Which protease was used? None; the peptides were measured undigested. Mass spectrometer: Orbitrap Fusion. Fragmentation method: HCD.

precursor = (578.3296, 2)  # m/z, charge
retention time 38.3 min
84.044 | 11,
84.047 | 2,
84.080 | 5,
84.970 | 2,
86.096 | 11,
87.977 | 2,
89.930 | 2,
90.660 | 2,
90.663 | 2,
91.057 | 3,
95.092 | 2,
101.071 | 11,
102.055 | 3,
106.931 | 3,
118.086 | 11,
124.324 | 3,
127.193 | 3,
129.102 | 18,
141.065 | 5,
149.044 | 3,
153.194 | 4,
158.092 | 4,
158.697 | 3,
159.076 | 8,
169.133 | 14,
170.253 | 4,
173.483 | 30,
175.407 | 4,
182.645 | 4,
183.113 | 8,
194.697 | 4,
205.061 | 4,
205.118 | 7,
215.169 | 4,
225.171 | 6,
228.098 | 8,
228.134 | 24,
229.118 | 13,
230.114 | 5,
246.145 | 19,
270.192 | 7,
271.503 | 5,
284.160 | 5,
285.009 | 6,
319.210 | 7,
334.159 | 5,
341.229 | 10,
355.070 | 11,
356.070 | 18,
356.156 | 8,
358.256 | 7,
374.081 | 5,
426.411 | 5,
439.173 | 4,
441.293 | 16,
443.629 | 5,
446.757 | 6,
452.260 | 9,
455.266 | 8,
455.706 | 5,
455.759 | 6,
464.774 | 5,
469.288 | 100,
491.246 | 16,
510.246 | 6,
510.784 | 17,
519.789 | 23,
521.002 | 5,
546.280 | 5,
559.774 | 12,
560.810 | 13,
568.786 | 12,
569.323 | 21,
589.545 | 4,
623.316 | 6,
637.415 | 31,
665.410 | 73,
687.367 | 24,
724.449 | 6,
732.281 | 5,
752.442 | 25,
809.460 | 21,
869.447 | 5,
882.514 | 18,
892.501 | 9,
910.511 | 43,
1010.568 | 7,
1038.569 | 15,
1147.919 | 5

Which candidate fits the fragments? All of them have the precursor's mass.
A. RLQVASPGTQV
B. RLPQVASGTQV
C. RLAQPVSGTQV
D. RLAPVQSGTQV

The answer is C, RLAQPVSGTQV. Per candidate, the matched b and y ions number 9 for A, 11 for B, 14 for C and 12 for D.

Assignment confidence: 0.99
Ion assignments:
mz,ion
469.288,b4+
665.410,b6+
910.511,b9+
637.415,a6+
752.442,b7+
687.367,y7+
228.134,y2-H2O+
519.789,b10++
809.460,b8+
569.323,parent-H2O++
246.145,y2+
882.514,a9+
510.784,b10-H2O++
441.293,a4+
491.246,y5+
1038.569,b10+
229.118,y2-NH3+
118.086,y1+
86.096,imm(L/I)
84.044,imm(Q-NH3)
101.071,imm(Q)
341.229,b3+
452.260,b4-NH3+
892.501,b9-H2O+
159.076,internal-GT
270.192,b2+
1010.568,a10+
724.449,a7+
455.759,b9++
446.757,b9-H2O++
284.160,internal-PVS
230.114,internal-TQ
141.065,internal-GT-H2O